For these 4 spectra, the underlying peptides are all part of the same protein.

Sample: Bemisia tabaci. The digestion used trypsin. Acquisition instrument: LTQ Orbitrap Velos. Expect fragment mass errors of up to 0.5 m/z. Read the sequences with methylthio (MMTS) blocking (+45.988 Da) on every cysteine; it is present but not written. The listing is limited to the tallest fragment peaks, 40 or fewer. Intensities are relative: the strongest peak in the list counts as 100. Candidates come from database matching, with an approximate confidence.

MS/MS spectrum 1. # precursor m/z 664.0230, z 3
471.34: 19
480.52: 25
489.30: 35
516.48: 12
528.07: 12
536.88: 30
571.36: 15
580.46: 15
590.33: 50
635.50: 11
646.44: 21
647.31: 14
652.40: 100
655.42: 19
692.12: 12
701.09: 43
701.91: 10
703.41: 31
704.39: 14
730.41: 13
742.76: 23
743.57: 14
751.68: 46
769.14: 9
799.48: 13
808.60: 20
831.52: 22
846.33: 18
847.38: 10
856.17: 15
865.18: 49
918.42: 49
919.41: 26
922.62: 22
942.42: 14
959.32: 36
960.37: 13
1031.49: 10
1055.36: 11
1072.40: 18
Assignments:
480.52: b8 2+
489.30: y4
516.48: y9 2+
536.88: b9 2+
571.36: b10-H2O 2+
580.46: b10 2+
590.33: y5
635.50: b11-H2O 2+
701.09: b12 2+
703.41: y6
704.39: y6 13C
751.68: b13 2+ or y13 2+
799.48: b14-H2O 2+ or y14-H2O 2+
808.60: y14 2+ or b14 2+
831.52: y7
846.33: b7
847.38: b7 13C
856.17: b15-H2O 2+
865.18: b15 2+
918.42: y8
919.41: y8 13C
922.62: b16 2+ or y16-H2O 2+
959.32: b8
960.37: b8 13C
1031.49: y9
1072.40: b9
Interpretation: QVFIDENLLSQLTNLDK - 99%

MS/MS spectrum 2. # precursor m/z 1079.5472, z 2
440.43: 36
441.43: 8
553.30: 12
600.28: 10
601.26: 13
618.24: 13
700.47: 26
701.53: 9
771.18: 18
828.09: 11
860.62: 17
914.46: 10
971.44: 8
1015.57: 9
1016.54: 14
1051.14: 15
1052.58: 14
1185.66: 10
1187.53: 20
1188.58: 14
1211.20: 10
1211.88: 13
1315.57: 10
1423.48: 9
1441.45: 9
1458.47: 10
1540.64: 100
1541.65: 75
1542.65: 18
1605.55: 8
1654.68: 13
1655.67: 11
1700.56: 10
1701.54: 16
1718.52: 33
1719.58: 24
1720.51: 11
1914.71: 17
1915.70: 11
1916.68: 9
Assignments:
440.43: y4
441.43: y4 13C
553.30: y5
600.28: b6-H2O
601.26: b6-NH3
618.24: b6
700.47: y6
701.53: y6 13C
771.18: y14 2+
828.09: y15 2+
914.46: y8
971.44: b9
1015.57: y9
1187.53: y11
1188.58: y11 13C
1315.57: y12
1441.45: b14-NH3
1458.47: b14
1540.64: y14
1541.65: y14 13C
1605.55: b15
1654.68: y15
1655.67: y15 13C
1700.56: b16-H2O
1701.54: b16-NH3
1718.52: b16
1719.58: b16 13C
1914.71: b18
1915.70: b18 13C
Interpretation: SGMDLNPQQDGTTIFIPVPK - 99%

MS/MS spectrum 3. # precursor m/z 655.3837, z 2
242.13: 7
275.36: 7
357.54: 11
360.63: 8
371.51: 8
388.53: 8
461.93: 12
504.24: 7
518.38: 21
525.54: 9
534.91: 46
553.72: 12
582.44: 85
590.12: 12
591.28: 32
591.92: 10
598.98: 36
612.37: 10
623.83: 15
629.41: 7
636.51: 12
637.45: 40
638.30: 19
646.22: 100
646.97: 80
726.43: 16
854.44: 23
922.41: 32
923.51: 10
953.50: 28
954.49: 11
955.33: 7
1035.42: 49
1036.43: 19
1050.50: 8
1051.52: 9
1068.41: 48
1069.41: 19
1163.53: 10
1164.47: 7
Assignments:
242.13: b2
275.36: y2
388.53: y3
461.93: b8 2+
518.38: b9 2+
525.54: y4
534.91: y9 2+
582.44: b10 2+
598.98: y10 2+
612.37: y5
646.22: precursor-H2O 2+
726.43: y6
854.44: y7
922.41: b8
923.51: b8 13C
953.50: y8
954.49: y8 13C
1035.42: b9
1036.43: b9 13C
1050.50: y9-H2O
1051.52: y9-NH3
1068.41: y9
1069.41: y9 13C
1163.53: b10
1164.47: b10 13C
Interpretation: IKDVQNSHIKK - 99%

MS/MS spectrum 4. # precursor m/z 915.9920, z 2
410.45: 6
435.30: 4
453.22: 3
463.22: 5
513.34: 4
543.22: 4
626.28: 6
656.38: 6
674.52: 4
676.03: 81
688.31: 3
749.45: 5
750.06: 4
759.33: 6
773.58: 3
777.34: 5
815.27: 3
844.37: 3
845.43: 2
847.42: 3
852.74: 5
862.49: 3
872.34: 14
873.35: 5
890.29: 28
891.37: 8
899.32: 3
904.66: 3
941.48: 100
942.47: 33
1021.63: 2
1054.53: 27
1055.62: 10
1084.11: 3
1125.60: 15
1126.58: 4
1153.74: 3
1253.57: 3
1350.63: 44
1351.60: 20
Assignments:
453.22: a4
463.22: b4-H2O
543.22: y5-H2O
656.38: y6-H2O
676.03: y13 2+
688.31: b6-H2O
759.33: b7-H2O
777.34: b7
844.37: y8
872.34: b8-H2O
890.29: b8
891.37: b8 13C
941.48: y9
942.47: y9 13C
1054.53: y10
1055.62: y10 13C
1125.60: y11
1126.58: y11 13C
1350.63: y13
1351.60: y13 13C
Interpretation: MDSFPQAIPAVLEALTK - 99%

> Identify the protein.
Ribosome-recycling factor, mitochondrial (BEMITA_LOCUS3565, A0A9P0A678).

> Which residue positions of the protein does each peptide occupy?
QVFIDENLLSQLTNLDK (80-96), MDSFPQAIPAVLEALTK (157-173), SGMDLNPQQDGTTIFIPVPK (174-193), IKDVQNSHIKK (217-227).

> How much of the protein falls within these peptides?
Coverage = 65/274 residues = 24%.